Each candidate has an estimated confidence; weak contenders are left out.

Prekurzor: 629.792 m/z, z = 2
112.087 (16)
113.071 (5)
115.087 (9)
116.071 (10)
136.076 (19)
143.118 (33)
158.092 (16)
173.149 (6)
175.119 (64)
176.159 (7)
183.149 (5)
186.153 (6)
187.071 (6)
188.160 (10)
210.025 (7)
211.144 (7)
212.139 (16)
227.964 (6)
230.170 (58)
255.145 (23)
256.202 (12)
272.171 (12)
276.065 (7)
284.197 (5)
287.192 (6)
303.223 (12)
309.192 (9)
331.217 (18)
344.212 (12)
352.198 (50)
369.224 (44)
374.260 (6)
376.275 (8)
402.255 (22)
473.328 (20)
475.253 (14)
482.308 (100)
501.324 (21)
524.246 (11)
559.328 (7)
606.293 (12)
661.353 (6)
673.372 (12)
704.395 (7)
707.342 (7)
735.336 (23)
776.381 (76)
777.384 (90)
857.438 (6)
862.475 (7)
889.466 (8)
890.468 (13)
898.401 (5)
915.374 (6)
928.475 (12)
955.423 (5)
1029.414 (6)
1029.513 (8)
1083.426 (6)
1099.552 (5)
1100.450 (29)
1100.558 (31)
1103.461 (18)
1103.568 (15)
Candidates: {"[TMT6plex]-NMMEYGER": "very high, 99%"}
Mods: a TMT 6/10/11-plex tag on the N-terminus
Chemical formula: C49[13C]4H84N13[15N]O17S2
Calculated monoisotopic mass: 1257.5685 Da
Cleavages seen: 7 of 7
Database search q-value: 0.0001
Organism: Drosophila melanogaster
Observed mass: 1257.569 Da
Peak annotations:
mz,ion
175.119,y1
230.170,tag ion
735.336,b4
136.076,imm Y
112.087,imm R-NH3
158.092,y1-NH3
475.253,b2
606.293,b3
344.212,b1
524.246,y4
707.342,a4
915.374,y7
955.423,b6
898.401,b5

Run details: Origin (species): Drosophila melanogaster. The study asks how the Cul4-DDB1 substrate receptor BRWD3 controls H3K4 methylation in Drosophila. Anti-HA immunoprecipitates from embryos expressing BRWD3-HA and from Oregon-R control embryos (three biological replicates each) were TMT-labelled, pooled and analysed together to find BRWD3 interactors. Sample details: material: embryos; time: 18-24 h after egg laying; extract: anti-HA immunoprecipitation; mixed conditions: BRWD3-HA IP and Oregon-R control IP, 3 replicates each. The enzyme used for digestion was trypsin. Precursors were fragmented using HCD; instrument: Orbitrap Fusion.